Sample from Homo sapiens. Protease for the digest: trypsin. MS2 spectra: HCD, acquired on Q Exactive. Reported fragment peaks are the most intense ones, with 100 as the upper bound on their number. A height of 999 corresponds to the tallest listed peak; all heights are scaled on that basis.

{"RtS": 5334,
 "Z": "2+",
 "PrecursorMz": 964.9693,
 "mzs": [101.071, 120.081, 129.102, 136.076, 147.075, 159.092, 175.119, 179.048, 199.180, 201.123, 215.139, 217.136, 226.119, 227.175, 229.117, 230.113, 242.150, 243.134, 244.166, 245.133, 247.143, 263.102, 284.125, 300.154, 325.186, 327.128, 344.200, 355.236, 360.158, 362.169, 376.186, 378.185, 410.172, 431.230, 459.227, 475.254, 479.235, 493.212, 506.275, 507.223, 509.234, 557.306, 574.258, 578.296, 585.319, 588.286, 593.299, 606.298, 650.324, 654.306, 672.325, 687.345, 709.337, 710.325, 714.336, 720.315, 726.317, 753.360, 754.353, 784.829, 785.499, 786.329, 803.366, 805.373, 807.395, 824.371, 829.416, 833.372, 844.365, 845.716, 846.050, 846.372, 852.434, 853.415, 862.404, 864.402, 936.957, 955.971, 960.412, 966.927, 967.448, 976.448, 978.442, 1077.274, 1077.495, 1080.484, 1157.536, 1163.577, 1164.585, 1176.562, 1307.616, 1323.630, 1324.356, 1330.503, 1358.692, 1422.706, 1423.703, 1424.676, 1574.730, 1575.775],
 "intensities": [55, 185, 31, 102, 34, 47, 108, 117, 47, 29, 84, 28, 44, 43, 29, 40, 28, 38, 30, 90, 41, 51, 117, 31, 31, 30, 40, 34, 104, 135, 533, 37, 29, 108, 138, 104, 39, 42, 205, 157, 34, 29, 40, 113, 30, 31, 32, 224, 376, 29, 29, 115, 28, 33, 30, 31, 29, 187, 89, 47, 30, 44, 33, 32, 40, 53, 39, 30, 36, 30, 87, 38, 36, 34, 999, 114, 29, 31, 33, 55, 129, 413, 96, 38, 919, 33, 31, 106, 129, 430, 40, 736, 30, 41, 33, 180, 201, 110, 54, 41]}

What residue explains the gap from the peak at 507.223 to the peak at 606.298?
With a residue mass of 99.068, valine (V) matches the gap of 99.075.

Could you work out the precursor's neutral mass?
It comes to 1927.924 Da, via (m/z − 1.00728) × 2.

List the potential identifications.
#1 FDLMVFVTNPDGSPAYR (0.99)

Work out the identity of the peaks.
175.119 = y1; 506.275 = y4; 593.299 = y5; 650.324 = y6; 862.404 = y8; 976.448 = y9; 1077.495 = y10; 1176.562 = y11; 1323.630 = y12; 1422.706 = y13; 263.102 = b2; 376.186 = b3; 507.223 = b4; 606.298 = b5; 753.360 = b6; 852.434 = b7; 1164.585 = b10; 588.286 = b5-H2O; 1574.730 = b15-NH3; 479.235 = a4; 578.296 = a5; 955.971 = precursor-H2O++; 201.123 = int VT; 217.136 = int LM-CO; 229.117 = int DL; 245.133 = int LM; 247.143 = int VF; 327.128 = int NPD; 344.200 = int LMV; 360.158 = int DLM; 378.185 = int MVF; 459.227 = int DLMV; 120.081 = Imm-F; 136.076 = Imm-Y; 1423.703 = y13 13C

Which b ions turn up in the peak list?
b2, b3, b4, b5, b6, b7 and b10.